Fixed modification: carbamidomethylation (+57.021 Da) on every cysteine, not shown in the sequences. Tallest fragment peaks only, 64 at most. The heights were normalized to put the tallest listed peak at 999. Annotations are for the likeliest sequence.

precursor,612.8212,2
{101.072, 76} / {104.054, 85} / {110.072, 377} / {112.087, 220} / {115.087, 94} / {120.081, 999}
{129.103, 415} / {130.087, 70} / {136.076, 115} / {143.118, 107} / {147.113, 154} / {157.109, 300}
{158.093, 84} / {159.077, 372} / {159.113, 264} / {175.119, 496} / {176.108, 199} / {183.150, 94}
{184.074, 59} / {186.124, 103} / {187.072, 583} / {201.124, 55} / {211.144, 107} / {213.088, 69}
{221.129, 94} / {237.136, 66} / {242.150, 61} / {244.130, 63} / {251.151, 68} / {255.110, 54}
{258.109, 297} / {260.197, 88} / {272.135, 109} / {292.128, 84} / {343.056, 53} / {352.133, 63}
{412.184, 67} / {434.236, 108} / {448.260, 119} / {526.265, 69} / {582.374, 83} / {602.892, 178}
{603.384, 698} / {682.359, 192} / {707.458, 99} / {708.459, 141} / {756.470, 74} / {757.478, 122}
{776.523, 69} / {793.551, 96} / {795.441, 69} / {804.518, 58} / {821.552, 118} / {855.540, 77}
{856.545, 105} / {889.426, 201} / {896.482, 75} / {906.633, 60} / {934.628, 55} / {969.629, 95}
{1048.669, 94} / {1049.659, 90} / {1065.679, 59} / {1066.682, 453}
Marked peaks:
147.113: y1 +K
260.197: y2 +L
448.260: y4 +GM
682.359: y6 +AY
795.441: y7 +I
187.072: b2 +DA
258.109: b3 +A
129.103: y1-H2O
130.087: y1-NH3
412.184: b5-H2O
159.077: a2
244.130: int(AAT)
292.128: int(AYG)
352.133: int(YGM)
104.054: imm. M
136.076: imm. Y
Top hit: DAAATIAYGMLK
Assignment confidence: near certain, 99%
PTMs: none; Intensity explained: 27%; Backbone bonds with an ion: 7 of 11; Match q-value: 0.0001; Protein match: Mannan endo-1,6-alpha-mannosidase (gh76-7, Q1K7A8); Location: 33-44; Taxon: Neurospora crassa; Neutral mass: 1223.628 Da

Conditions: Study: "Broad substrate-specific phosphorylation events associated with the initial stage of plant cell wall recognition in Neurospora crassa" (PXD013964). Species of origin: Neurospora crassa. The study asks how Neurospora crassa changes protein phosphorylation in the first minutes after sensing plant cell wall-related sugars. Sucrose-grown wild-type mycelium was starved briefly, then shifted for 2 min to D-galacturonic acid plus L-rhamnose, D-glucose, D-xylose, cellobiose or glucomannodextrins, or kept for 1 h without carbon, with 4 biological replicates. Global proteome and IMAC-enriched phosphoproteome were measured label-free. Digestion was done with trypsin. These spectra were measured on Q Exactive.